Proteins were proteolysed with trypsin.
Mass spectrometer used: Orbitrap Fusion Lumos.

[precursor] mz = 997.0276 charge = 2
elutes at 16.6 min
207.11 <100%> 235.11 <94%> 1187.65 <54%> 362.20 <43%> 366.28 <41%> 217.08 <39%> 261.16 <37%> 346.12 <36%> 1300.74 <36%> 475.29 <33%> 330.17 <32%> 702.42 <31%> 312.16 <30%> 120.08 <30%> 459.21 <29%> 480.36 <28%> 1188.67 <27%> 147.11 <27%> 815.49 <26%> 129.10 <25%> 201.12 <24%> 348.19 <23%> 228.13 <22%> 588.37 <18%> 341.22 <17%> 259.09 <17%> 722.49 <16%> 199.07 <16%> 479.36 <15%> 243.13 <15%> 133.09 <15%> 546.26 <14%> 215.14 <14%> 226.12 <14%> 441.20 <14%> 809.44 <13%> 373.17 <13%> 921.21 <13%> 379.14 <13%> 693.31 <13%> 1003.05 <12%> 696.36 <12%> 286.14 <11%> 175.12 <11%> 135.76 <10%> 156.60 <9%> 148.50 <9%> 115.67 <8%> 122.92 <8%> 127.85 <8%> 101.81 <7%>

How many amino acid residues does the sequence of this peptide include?
18 residues long.

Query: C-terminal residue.
Lysine [K].

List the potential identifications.
SFLSEELGSEVLNLLTNK
Confidence: 0.99
Runners-up: nothing close

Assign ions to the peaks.
y1 at 147.11, y2 at 261.16, y3 at 362.20, y4 at 475.29, y5 at 588.37, y6 at 702.42, y7 at 815.49, y11 at 1187.65, y12 at 1300.74, b2 at 235.11, b3 at 348.19, b6 at 693.31, y1-H2O at 129.10, b5-H2O at 546.26, a2 at 207.11, int SE-H2O at 199.07, int LS at 201.12, int LT at 215.14, int SE at 217.08, int LN at 228.13, int EL at 243.13, int EE at 259.09, int LNL at 341.22, int SEE at 346.12, int GSEV at 373.17, imm(F) at 120.08

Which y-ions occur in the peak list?
y1, y2, y3, y4, y5, y6, y7, y11 and y12.